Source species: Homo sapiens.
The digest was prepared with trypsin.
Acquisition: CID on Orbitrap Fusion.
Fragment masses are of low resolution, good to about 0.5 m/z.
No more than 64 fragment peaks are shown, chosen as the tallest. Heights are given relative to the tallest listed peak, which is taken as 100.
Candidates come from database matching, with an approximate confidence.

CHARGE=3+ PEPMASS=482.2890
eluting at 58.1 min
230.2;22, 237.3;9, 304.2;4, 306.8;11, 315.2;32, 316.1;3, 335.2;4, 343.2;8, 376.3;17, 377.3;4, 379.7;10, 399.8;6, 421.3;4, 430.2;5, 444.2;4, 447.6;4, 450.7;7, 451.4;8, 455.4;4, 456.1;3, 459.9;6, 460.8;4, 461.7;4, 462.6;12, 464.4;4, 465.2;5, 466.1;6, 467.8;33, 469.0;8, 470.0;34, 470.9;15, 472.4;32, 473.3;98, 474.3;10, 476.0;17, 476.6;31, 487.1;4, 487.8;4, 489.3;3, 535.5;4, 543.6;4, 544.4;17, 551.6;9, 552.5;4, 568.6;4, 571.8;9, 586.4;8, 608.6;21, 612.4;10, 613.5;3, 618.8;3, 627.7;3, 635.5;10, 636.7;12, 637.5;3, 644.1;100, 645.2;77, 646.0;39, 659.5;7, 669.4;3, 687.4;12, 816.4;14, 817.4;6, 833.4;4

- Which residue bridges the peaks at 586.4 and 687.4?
  The gap amounts to 101.0; the matching residue is threonine (T) at residue mass 101.0.

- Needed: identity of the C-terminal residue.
  Residue: lysine (K).

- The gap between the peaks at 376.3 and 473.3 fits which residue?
  The step is 97.0; proline (P) has residue mass 97.1 and matches it.

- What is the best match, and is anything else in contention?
  1. (tmt)-LENTERPK(tmt) [99%]

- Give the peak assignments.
  y2 at 473.3, a1 or y3++ at 315.2, b2 at 472.4, prec-H2O+++ at 476.6, y1 at 376.3, b5 at 816.4, b4 at 687.4, y3-NH3 at 612.4, y4++ at 379.7, y2 isotope at 474.3, y2++ at 237.3, y7++ at 551.6, b3 at 586.4, b1 at 343.2, b5 isotope at 817.4, y5++ at 430.2, b7++ at 535.5, y1 isotope at 377.3, y3-NH3 isotope at 613.5, b4-H2O at 669.4